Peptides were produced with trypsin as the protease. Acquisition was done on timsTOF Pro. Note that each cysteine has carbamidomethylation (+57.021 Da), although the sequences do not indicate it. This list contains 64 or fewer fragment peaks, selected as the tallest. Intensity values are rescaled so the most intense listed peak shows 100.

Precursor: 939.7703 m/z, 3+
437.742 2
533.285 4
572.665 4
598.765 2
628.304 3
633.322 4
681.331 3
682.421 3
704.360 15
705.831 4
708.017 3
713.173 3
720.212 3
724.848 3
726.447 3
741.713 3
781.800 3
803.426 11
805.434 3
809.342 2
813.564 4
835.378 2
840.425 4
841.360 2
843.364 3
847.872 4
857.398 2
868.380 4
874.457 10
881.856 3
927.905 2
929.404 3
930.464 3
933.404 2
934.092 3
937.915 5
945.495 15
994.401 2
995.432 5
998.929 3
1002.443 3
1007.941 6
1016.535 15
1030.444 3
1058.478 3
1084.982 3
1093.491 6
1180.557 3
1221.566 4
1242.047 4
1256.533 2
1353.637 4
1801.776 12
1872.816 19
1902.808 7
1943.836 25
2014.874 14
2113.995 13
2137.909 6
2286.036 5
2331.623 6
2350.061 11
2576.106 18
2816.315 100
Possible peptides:
* IKPAGNVCLEGDDSCGGAAAAVATTAGGAR, probability 90%
Modified residues: only the fixed ones
Chemical formula: C113H189N37O43S2
Error: -10.3 ppm
Matched intensity: 47%
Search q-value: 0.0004
Precursor neutral mass: 2816.289 Da
Residues whose order the peaks leave open: I1-K2, P3-V7, L9-E10, G11-D13, C15-A18, T25-R30
Peaks accounted for:
| m/z | ion |
|---|---|
| 437.742 | y(10)^2 |
| 633.322 | y(7) |
| 681.331 | y(16)^2 |
| 704.360 | y(8) |
| 724.848 | y(17)^2 |
| 803.426 | y(9) |
| 840.425 | b(8) |
| 868.380 | y(20)^2 |
| 874.457 | y(10) |
| 927.905 | b(19)-H2O^2 |
| 934.092 | prec-NH3^3 |
| 945.495 | y(11) |
| 998.929 | b(21)-H2O^2 |
| 1007.941 | b(21)^2 |
| 1016.535 | y(12) |
| 1801.776 | b(18) |
| 1872.816 | b(19) |
| 1943.836 | b(20) |
| 2014.874 | b(21) |
| 2113.995 | b(22) |
| 2137.909 | y(23) |
| 2286.036 | b(24) |
| 2576.106 | y(28) |